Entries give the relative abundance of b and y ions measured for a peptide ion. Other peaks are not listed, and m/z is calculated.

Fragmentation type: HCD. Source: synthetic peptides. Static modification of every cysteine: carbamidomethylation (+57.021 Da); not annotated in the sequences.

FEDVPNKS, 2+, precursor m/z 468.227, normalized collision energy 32
234.145 24 y2
277.118 33 b2
348.188 9 y3
392.145 51 b3
445.241 100 y4
491.214 1 b4
544.309 17 y5
659.336 23 y6
788.378 14 y7

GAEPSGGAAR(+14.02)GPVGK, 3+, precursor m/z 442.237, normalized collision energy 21
129.066 11 b2
258.108 6 b3
413.748 1 y9++
442.259 11 y10++
485.775 12 y11++
534.301 100 y12++
598.823 9 y13++

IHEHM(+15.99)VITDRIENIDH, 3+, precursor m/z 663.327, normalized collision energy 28
156.077 100 y1
251.150 64 b2
271.104 28 y2
332.647 1 b5++
380.193 30 b3
382.181 2 b6++
384.188 3 y3
438.723 2 b7++
448.733 10 y7++
498.231 14 y4
506.246 2 y8++
517.252 6 b4
556.770 4 y9++
613.312 4 y10++
624.811 3 b10++
662.846 22 y11++
664.287 3 b5
736.364 13 y12++
740.357 2 y6
745.875 3 b12++
763.356 4 b6
802.896 15 b13++
804.894 29 y13++
859.438 10 b14++
869.415 48 y14++
876.440 4 b7
896.458 2 y7
916.952 48 b15++
937.944 2 y15++
1092.514 3 b9
1112.533 4 y9
1225.617 3 y10
1324.686 3 y11

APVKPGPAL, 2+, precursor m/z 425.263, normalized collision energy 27
132.102 4 y1
169.097 9 b2
268.166 3 b3
300.192 1 y3
324.197 9 b7++
359.716 5 b8++
389.745 100 y8++
396.261 1 b4
454.266 17 y5
550.335 3 b6
582.361 15 y6
647.388 2 b7
681.429 29 y7
718.425 6 b8
778.482 10 y8

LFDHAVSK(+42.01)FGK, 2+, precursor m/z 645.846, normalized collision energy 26
147.113 16 y1
204.134 32 y2
261.160 14 b2
351.203 27 y3
376.187 11 b3
458.256 77 y8++
513.246 27 b4
515.769 100 y9++
521.308 10 y4
584.283 39 b5
589.304 72 y10++
608.340 44 y5
683.351 29 b6
707.409 59 y6
770.383 7 b7
778.446 70 y7
915.505 29 y8
940.489 18 b8
1030.532 44 y9
1087.557 23 b9
1144.579 15 b10

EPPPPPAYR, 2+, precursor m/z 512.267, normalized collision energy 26
227.103 4 b2
302.166 5 y5++
324.155 2 b3
350.692 10 y6++
399.219 100 y7++
447.745 5 y8++
506.272 4 y4
603.325 16 y5
700.378 24 y6
797.430 38 y7

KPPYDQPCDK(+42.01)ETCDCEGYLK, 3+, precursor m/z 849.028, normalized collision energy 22
147.113 21 y1
226.155 17 b2
260.197 33 y2
423.260 4 y3
480.282 18 y4
486.271 3 b4
522.710 28 y8++
573.234 53 y9++
601.298 25 b5
609.324 10 y5
636.290 64 b10++
637.755 13 y10++
700.811 86 b11++
722.808 17 y11++
729.357 59 b6
751.335 39 b12++
769.355 17 y6
780.321 4 y12++
831.350 27 b13++
884.382 51 y7
888.864 19 b14++
908.863 71 y14++
968.879 4 b15++
972.892 13 y15++
986.440 10 b8
1033.400 12 b16++
1044.412 73 y8
1061.911 10 b17++
1101.467 22 b9
1143.443 27 b18++
1145.460 100 y9
1160.464 16 y18++
1199.985 16 b19++
1271.573 18 b10
1274.503 41 y10
1400.615 26 b11
1444.608 5 y11
1501.663 5 b12
1559.635 4 y12

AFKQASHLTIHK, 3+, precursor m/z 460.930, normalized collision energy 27
147.113 23 y1
219.113 18 b2
284.172 18 y2
306.197 3 y5++
347.208 2 b3
374.727 10 y6++
385.701 23 b7++
397.256 3 y3
418.243 9 y7++
442.243 9 b8++
453.761 11 y8++
475.266 5 b4
492.767 9 b9++
498.303 24 y4
517.791 37 y9++
546.303 3 b5
549.309 3 b10++
581.838 100 y10++
611.388 25 y5
617.838 20 b11++
633.336 5 b6
655.372 17 y11++
748.446 5 y6
770.394 7 b7
835.478 4 y7
906.516 9 y8
984.526 3 b9
1034.574 5 y9
1097.610 9 b10

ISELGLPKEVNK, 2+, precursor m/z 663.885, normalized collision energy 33
147.113 11 y1
201.123 14 b2
261.156 14 y2
330.166 29 b3
357.711 4 y6++
360.224 7 y3
414.253 1 y7++
442.764 5 y8++
443.250 4 b4
489.267 9 y4
499.306 16 y9++
500.271 14 b5
563.827 12 y10++
607.343 28 y11++
613.356 4 b6
617.362 4 y5
710.408 1 b7
714.414 100 y6
827.499 12 y7
884.520 57 y8
967.546 5 b9
997.604 22 y9
1066.614 4 b10
1126.647 11 y10
1180.657 2 b11
1213.679 15 y11